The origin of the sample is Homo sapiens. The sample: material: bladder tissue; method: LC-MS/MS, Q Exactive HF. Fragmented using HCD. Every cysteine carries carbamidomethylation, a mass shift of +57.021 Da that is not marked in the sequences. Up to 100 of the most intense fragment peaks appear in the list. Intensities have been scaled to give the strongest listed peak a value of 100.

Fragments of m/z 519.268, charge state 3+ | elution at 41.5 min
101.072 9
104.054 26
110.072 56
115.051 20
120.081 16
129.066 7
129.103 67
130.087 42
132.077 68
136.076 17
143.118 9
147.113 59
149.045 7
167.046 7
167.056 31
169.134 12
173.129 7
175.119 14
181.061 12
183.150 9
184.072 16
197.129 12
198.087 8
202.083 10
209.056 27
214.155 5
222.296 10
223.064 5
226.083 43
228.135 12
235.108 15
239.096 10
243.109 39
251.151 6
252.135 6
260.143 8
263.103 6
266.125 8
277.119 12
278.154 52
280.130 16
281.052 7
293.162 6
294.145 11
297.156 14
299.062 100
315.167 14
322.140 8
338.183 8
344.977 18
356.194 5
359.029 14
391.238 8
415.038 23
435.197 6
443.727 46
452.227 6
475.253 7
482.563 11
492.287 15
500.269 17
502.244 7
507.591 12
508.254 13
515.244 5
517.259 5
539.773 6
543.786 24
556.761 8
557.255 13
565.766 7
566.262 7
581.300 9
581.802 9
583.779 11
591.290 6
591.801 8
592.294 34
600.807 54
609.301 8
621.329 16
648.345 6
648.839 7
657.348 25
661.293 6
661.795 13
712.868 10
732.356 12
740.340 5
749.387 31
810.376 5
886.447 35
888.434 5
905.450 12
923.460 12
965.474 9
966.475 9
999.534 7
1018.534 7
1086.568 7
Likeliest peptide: NQLNSLHQETIMK
Reliability: confident, 99%
Lower-ranked matches: nothing close
Elemental formula: C65H110N20O22S
Share of listed intensity explained: 53%
Bonds covered: 11 of 12
From protein: COMM domain-containing protein 8 (COMMD8, Q9NX08)
Assigned peaks: 147.11: y1+; 278.15: y2+; 391.24: y3+; 492.29: y4+; 621.33: y5+; 749.39: y6+; 886.45: y7+; 443.73: y7++; 999.53: y8+; 500.27: y8++; 1086.57: y9+; 543.79: y9++; 600.81: y10++; 657.35: y11++; 243.11: b2+; 356.19: b3+; 129.10: y1-H2O+; 130.09: y1-NH3+; 260.14: y2-H2O+; 732.36: y6-NH3+; 591.80: y10-H2O++; 592.29: y10-NH3++; 648.35: y11-H2O++; 648.84: y11-NH3++; 712.87: y12-NH3++; 226.08: b2-NH3+; 338.18: b3-H2O+; 452.23: b4-H2O+; 184.07: internal-NS-H2O; 202.08: internal-NS; 228.14: internal-LN; 251.15: internal-LH; 266.13: internal-HQ; 297.16: internal-LNS-H2O; 315.17: internal-LNS; 508.25: internal-LHQE; 101.07: Q immonium; 104.05: M immonium; 110.07: H immonium